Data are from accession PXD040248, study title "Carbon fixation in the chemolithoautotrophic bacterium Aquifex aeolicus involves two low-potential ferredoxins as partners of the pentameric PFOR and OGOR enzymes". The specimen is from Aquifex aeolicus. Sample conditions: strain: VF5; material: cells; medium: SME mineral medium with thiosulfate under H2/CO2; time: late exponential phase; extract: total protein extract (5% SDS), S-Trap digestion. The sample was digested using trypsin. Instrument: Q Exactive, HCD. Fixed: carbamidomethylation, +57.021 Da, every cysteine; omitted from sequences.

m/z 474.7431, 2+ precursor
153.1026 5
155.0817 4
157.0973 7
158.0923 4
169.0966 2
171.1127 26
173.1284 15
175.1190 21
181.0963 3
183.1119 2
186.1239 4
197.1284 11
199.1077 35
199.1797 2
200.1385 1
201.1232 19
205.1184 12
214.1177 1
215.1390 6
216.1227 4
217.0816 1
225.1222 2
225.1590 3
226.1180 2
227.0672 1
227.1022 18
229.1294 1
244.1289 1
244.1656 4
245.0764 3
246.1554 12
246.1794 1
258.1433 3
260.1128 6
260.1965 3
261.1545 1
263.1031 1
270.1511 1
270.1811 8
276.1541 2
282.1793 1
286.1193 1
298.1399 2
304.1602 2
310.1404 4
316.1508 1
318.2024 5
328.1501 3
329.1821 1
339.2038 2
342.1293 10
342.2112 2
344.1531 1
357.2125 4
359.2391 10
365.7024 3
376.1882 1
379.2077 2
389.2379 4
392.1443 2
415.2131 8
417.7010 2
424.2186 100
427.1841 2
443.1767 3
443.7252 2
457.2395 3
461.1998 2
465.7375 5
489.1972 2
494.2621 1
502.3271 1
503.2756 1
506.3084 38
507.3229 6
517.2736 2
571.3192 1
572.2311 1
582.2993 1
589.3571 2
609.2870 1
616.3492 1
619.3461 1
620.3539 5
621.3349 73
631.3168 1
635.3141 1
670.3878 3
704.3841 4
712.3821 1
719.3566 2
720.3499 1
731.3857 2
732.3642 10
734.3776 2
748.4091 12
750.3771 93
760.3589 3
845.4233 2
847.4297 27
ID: TPEDFIAR - 99%
Modified residues: none | Formula: C42H65N11O14 | Calculated mass: 947.4712 Da | Mass error: +0.4 ppm | Bond coverage: 7 of 7 | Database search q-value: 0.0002 | Protein match: Valine--tRNA ligase (valS, O67411) | Peptide ends: one end was not made by the enzyme | Residues the ladder does not order: none
Explained peaks: [(158.09, "y_1-NH3+"), (171.11, "a_2+"), (175.12, "y_1+"), (181.10, "b_2-H2O+"), (199.11, "b_2+"), (217.08, "internal-ED-CO"), (227.07, "internal-ED-H2O"), (227.10, "internal-PE"), (229.13, "y_2-NH3+"), (245.08, "internal-ED"), (246.16, "y_2+"), (263.10, "internal-DF"), (310.14, "b_3-H2O+"), (328.15, "b_3+"), (342.13, "internal-PED"), (342.21, "y_3-NH3+"), (359.24, "y_3+"), (376.19, "internal-DFI"), (392.14, "internal-EDF"), (415.21, "y_7-H2O++"), (424.22, "y_7++"), (443.18, "b_4+"), (465.74, "precursor-H2O++"), (489.20, "internal-PEDF"), (506.31, "y_4+"), (572.23, "b_5-H2O+"), (621.33, "y_5+"), (732.36, "y_6-H2O+"), (750.38, "y_6+"), (847.43, "y_7+")]